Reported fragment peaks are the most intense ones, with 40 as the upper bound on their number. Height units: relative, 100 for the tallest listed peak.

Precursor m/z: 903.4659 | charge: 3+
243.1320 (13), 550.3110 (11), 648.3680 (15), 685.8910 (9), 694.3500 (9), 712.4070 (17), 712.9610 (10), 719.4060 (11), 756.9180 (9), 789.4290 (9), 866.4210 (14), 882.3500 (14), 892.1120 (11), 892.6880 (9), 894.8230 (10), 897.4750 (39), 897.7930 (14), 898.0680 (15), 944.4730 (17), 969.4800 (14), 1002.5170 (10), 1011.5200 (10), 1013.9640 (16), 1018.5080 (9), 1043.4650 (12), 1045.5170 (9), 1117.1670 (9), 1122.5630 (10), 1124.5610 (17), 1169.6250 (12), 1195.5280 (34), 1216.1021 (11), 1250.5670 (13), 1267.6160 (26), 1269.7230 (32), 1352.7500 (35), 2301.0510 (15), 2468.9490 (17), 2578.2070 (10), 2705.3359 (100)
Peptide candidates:
1. FISNPNSIILAVTAANTDM(ox)ATSEALK, probability 60%
Measured neutral mass: 2707.376 Da
Marked peaks:
243.1320 13 ?
550.3110 11 ?
648.3680 15 y6
685.8910 9 ?
694.3500 9 ?
712.4070 17 ?
712.9610 10 ?
719.4060 11 y7
756.9180 9 ?
789.4290 9 ?
866.4210 14 y8
882.3500 14 ?
892.1120 11 ?
892.6880 9 ?
894.8230 10 ?
897.4750 39 p-H2O^3
897.7930 14 p-NH3^3
898.0680 15 ?
944.4730 17 ?
969.4800 14 ?
1002.5170 10 ?
1011.5200 10 ?
1013.9640 16 ?
1018.5080 9 y10-CH4SO
1043.4650 12 ?
1045.5170 9 ?
1117.1670 9 ?
1122.5630 10 ?
1124.5610 17 ?
1169.6250 12 ?
1195.5280 34 ?
1216.1021 11 y24-NH3^2
1250.5670 13 y12-NH3
1267.6160 26 ?
1269.7230 32 b12
1352.7500 35 b13-H2O
2301.0510 15 ?
2468.9490 17 ?
2578.2070 10 ?
2705.3359 100 ?

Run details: The sample derives from Homo sapiens. For digestion, trypsin was used. The data come from timsTOF Pro 2.